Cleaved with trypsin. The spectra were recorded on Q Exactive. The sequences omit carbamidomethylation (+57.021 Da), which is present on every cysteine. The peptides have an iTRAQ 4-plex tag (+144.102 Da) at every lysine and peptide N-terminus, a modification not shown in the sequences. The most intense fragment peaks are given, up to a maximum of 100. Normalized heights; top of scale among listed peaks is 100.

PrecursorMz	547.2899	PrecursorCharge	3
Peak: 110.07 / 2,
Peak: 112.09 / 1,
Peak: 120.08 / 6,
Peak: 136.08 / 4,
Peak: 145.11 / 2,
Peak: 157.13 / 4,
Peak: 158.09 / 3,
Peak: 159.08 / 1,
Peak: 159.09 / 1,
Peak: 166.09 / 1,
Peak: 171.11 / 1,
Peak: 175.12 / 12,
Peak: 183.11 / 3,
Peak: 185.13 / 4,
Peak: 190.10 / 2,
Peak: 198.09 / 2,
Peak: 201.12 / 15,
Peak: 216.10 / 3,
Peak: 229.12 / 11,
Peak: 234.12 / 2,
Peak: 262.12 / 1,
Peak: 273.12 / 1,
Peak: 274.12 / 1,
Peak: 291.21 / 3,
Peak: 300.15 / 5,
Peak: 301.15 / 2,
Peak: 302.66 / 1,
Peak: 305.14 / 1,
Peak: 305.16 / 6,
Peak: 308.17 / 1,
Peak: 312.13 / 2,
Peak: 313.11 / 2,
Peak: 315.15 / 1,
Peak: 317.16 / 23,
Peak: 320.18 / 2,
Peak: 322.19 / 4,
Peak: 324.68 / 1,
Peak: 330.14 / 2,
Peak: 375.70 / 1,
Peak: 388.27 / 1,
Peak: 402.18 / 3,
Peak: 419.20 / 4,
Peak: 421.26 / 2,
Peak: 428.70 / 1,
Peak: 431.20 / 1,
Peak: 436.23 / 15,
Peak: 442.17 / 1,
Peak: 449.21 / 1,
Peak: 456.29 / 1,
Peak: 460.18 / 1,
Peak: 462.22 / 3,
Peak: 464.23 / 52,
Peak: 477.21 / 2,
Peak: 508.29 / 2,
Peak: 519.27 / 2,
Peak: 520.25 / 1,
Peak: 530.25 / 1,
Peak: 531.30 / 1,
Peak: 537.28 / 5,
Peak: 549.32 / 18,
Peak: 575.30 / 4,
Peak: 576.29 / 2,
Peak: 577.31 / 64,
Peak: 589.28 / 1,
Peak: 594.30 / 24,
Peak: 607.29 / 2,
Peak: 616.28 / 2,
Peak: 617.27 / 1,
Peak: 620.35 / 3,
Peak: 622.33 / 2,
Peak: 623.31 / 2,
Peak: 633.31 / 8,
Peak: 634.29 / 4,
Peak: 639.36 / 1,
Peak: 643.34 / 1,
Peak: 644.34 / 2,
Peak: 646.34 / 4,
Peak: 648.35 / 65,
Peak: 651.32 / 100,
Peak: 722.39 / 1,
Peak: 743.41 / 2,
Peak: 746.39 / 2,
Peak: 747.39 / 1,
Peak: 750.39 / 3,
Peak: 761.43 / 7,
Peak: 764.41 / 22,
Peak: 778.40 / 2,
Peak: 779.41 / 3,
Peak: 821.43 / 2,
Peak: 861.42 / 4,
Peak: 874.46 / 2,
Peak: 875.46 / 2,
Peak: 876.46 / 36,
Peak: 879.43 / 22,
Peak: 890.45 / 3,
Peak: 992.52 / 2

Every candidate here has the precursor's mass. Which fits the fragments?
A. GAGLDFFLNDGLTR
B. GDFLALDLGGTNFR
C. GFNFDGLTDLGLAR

Answer: B
b and y ions matched: 1 for A, 15 for B and 2 for C.

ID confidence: 99%
Peaks accounted for: 175.12 y1, 322.19 y2, 436.23 y3, 537.28 y4, 594.30 y5, 651.32 y6, 764.41 y7, 879.43 y8, 992.52 y9, 317.16 b2, 464.23 b3, 577.31 b4, 648.35 b5, 761.43 b6, 876.46 b7, 158.09 y1-NH3, 305.16 y2-NH3, 419.20 y3-NH3, 519.27 y4-H2O, 520.25 y4-NH3, 576.29 y5-H2O, 633.31 y6-H2O, 634.29 y6-NH3, 746.39 y7-H2O, 861.42 y8-H2O, 549.32 a4, 620.35 a5, 157.13 internal LA-CO, 159.08 internal GT, 171.11 internal LG, 185.13 internal LA, 198.09 internal TN-H2O, 201.12 internal LD-CO, 216.10 internal TN, 229.12 internal LD, 234.12 internal NF-CO, 262.12 internal NF, 273.12 internal GTN, 300.15 internal ALD, 330.14 internal GGTN, 112.09 imm. R-NH3, 120.08 imm. F, 145.11 cleaved tag